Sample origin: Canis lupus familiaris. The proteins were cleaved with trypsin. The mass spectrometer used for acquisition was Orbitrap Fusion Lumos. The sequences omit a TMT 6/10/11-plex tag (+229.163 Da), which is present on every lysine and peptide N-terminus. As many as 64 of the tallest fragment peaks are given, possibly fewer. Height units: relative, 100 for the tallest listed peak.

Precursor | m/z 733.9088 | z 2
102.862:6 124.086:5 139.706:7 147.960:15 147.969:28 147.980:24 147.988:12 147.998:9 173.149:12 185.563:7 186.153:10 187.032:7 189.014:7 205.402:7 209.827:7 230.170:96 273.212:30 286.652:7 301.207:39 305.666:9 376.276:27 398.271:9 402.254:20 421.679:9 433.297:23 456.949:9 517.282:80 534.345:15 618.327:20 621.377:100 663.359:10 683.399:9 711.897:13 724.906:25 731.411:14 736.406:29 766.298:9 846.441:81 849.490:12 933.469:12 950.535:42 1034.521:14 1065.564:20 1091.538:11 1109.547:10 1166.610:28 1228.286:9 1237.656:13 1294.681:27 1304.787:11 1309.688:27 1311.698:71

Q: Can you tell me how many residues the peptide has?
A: Its length is 10 residues.

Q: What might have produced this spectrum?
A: ATDTLDSTGK
P(correct): 0.99

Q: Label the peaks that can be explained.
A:
* 230.170 = whole tag
* 273.212 = a1+
* 301.207 = b1+
* 376.276 = y1+
* 402.254 = b2+
* 433.297 = y2+
* 517.282 = b3+
* 534.345 = y3+
* 618.327 = b4+
* 621.377 = y4+
* 724.906 = prec-H2O++
* 731.411 = b5+
* 736.406 = y5+
* 846.441 = b6+
* 849.490 = y6+
* 933.469 = b7+
* 950.535 = y7+
* 1034.521 = b8+
* 1065.564 = y8+
* 1091.538 = b9+
* 1166.610 = y9+